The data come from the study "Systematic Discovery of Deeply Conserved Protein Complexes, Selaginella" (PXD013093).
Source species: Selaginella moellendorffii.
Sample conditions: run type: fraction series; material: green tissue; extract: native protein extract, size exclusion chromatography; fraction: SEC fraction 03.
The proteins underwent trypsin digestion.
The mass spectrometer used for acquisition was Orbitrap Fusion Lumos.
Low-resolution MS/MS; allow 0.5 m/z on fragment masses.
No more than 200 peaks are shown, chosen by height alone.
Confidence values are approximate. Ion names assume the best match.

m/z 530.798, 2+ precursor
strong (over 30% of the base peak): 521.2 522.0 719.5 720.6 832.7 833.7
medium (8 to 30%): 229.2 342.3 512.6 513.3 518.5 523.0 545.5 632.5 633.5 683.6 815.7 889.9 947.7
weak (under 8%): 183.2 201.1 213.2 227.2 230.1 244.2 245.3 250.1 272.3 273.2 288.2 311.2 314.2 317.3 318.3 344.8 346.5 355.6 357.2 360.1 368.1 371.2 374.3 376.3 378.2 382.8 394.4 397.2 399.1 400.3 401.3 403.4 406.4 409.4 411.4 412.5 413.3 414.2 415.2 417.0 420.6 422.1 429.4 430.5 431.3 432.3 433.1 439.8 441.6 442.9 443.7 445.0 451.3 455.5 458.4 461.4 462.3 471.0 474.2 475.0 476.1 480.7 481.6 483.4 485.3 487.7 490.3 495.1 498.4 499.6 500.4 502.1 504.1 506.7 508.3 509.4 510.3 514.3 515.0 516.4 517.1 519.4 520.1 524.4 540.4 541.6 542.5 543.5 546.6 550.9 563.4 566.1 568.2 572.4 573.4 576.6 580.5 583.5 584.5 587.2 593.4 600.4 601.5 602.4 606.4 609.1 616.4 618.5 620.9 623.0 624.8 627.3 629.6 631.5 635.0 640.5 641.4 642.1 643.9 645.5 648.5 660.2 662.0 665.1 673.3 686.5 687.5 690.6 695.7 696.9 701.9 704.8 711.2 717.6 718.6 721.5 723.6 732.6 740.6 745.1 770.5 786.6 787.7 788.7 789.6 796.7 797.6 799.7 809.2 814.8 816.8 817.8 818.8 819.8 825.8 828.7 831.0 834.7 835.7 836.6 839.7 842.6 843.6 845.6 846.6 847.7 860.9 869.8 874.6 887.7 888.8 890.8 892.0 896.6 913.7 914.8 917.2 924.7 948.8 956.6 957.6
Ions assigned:
m/z 432.3: y4
m/z 545.5: y5
m/z 632.5: y6
m/z 719.5: y7
m/z 832.7: y8
m/z 947.7: y9
m/z 229.2: b2
m/z 342.3: b3
m/z 429.4: b4
m/z 516.4: b5
m/z 629.6: b6
m/z 843.6: b8
m/z 411.4: b4-H2O
m/z 498.4: b5-H2O
m/z 896.6: b9-H2O
m/z 815.7: y8-NH3 or a8
m/z 522.0: parent-H2O(2+)
m/z 546.6: y5+i
m/z 633.5: y6+i
m/z 720.6: y7+i
m/z 833.7: y8+i
m/z 948.8: y9+i
Best match: IDISSLDVAK, secure, 99%
PTMs: none; Theoretical neutral mass: 1059.5812 Da; Explained intensity: 49%; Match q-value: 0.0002; Neutral mass: 1059.581 Da; Order not shown by the fragments: D7-V8, A9-K10